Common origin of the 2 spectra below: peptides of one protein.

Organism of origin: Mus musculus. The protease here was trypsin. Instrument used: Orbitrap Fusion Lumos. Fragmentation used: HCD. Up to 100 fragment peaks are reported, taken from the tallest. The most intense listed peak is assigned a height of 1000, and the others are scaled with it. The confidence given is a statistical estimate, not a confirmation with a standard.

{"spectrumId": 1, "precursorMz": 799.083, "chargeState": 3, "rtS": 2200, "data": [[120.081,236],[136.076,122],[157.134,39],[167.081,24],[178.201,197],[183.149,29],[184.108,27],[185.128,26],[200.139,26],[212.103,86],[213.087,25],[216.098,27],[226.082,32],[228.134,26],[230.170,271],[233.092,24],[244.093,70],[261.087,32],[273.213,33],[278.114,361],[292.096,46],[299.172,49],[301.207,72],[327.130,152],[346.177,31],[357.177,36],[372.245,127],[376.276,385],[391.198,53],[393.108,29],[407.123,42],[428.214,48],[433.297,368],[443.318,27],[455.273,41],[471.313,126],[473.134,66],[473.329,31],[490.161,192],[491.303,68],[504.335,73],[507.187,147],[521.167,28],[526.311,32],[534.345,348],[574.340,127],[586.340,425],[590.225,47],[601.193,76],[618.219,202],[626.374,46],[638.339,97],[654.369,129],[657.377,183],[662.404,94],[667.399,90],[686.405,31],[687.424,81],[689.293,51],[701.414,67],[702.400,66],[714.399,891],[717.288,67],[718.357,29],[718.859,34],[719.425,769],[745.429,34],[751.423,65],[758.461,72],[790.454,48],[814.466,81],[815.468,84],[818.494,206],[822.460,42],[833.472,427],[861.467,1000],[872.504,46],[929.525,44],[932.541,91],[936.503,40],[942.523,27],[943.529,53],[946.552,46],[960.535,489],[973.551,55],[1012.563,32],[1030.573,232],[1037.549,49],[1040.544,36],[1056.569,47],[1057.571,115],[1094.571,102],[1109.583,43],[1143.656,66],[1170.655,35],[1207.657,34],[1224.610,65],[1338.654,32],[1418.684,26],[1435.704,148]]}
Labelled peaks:
m/z 376.276: y1 +K(tmt)
m/z 433.297: y2 +G
m/z 534.345: y3 +T
m/z 662.404: y4 +Q
m/z 719.425: y5 +G
m/z 818.494: y6 +V
m/z 946.552: y7 +Q
m/z 1109.583: y8 +M(diox)
m/z 1224.610: y9 +D
m/z 1338.654: y10 +N
m/z 1435.704: y11 +P
m/z 718.357: y11(2+)
m/z 301.207: b1 +(tmt)-A
m/z 372.245: b2 +A
m/z 471.313: b3 +V
m/z 586.340: b4 +D
m/z 657.377: b5 +A
m/z 714.399: b6 +G
m/z 861.467: b7 +F
m/z 960.535: b8 +V
m/z 701.414: y5-18
m/z 702.400: y5-17
m/z 929.525: y7-17
m/z 1418.684: y11-17
m/z 942.523: b8-18
m/z 273.213: a1
m/z 443.318: a3
m/z 686.405: a6
m/z 833.472: a7
m/z 932.541: a8
m/z 184.108: internal-PN-28
m/z 200.139: internal-QV-28
m/z 212.103: internal-PN
m/z 228.134: internal-QV
m/z 244.093: internal-DAG
m/z 292.096: internal-M(diox)Q
m/z 327.130: internal-PND
m/z 357.177: internal-AVDA
m/z 393.108: internal-NDM(diox)
m/z 407.123: internal-DM(diox)Q
m/z 490.161: internal-PNDM(diox)
m/z 521.167: internal-NDM(diox)Q
m/z 618.219: internal-PNDM(diox)Q
m/z 717.288: internal-PNDM(diox)QV
m/z 120.081: immonium F
m/z 230.170: intact tag
m/z 718.859: y11(2+) M+1
Sequence: (tmt)-AAVDAGFVPNDM(diox)QVGQTGK(tmt) (high)

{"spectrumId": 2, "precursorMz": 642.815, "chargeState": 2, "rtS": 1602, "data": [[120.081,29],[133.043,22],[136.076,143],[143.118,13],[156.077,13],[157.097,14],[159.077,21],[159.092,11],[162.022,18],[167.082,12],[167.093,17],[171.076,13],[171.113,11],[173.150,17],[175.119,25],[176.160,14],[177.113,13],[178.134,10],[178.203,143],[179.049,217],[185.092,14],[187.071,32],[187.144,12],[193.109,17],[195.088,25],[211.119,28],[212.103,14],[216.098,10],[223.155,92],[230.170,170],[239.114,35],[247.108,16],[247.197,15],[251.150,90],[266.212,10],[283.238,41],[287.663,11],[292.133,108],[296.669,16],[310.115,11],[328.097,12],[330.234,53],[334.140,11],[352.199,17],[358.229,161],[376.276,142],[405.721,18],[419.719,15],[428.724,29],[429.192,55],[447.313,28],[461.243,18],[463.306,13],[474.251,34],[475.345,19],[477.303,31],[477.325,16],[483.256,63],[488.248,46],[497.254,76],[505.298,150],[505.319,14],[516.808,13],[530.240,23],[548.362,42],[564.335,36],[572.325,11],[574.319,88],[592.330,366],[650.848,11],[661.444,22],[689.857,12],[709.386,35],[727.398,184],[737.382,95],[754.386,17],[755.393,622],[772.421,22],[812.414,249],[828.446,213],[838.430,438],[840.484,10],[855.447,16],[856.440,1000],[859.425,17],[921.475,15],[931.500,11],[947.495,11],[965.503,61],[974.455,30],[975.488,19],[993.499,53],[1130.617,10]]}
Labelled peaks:
m/z 179.049: y1 +C(cam)
m/z 292.133: y2 +I
m/z 429.192: y3 +H
m/z 530.240: y4 +T
m/z 358.229: b1 +(tmt)-Q
m/z 505.298: b2 +F
m/z 592.330: b3 +S
m/z 755.393: b4 +Y
m/z 856.440: b5 +T
m/z 993.499: b6 +H
m/z 497.254: b6(2+)
m/z 574.319: b3-18
m/z 737.382: b4-18
m/z 838.430: b5-18
m/z 975.488: b6-18
m/z 488.248: b6-18(2+)
m/z 330.234: a1
m/z 477.303: a2
m/z 564.335: a3
m/z 727.398: a4
m/z 828.446: a5
m/z 965.503: a6
m/z 211.119: internal-TH-28
m/z 223.155: internal-HI-28
m/z 239.114: internal-TH
m/z 251.150: internal-HI
m/z 352.199: internal-THI
m/z 120.081: immonium F
m/z 133.043: immonium C(cam)
m/z 136.076: immonium Y
m/z 230.170: intact tag
Sequence: (tmt)-QFSYTHIC(cam) (very high)

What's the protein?
Electron transfer flavoprotein subunit alpha, mitochondrial (Etfa, Q99LC5).

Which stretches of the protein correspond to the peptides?
QFSYTHIC (102-109), AAVDAGFVPNDMQVGQTGK (250-268).

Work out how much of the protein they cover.
Out of 333 residues, 27; that is 8%.